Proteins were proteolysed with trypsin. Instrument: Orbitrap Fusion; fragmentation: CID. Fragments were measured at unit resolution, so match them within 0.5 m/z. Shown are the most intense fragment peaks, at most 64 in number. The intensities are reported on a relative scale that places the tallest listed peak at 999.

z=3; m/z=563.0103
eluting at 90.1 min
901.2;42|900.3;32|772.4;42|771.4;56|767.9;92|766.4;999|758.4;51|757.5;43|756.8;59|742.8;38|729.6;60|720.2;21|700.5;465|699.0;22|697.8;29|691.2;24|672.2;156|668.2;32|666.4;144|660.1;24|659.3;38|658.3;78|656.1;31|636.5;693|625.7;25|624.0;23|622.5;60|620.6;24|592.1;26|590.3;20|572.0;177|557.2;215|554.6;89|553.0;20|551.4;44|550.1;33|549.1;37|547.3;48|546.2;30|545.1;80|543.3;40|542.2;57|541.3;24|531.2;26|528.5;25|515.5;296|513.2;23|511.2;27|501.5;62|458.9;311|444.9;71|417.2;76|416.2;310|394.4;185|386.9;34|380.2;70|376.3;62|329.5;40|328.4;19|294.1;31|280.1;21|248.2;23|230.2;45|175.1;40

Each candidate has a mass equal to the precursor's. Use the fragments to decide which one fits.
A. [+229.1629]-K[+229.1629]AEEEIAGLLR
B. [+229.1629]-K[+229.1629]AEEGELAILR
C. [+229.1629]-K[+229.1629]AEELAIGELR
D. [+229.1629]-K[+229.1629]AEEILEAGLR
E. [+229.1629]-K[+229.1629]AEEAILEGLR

[+229.1629]-K[+229.1629]AEEILEAGLR (D).

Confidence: 99%
Matched peaks: 175.1 (y1) | 394.4 (b3 2+) | 416.2 (y4) | 417.2 (y4 isotope) | 458.9 (b4 2+) | 515.5 (b5 2+ or y9 2+) | 545.1 (y5) | 546.2 (y5 isotope) | 557.2 (precursor-H2O 3+) | 572.0 (b6 2+) | 636.5 (b7 2+) | 672.2 (b8 2+) | 700.5 (b9 2+) | 771.4 (y7) | 900.3 (y8)